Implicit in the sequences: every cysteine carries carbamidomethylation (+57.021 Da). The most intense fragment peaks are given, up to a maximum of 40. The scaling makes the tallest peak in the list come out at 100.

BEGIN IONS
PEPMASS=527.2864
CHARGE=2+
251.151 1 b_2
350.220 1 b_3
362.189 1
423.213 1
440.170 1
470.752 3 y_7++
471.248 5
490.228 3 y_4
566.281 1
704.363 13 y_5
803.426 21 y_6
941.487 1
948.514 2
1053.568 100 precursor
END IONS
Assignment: IHVK(+86.04)EGER
Chance of being right: 0.90
Other candidates: none
Mods: hydroxyisobutyrylation on K4
Precursor mass error: -3.0 ppm
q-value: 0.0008
Observed mass: 1052.558 Da
Order not fixed by the main ion series: E5-R8

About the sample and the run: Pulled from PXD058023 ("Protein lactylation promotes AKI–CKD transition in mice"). Material from Mus musculus was analysed. The sample: material: kidney. Proteins were digested with trypsin. The peptides were measured on timsTOF Pro. Fragments with a clear isotope pattern were recalculated as singly charged ions.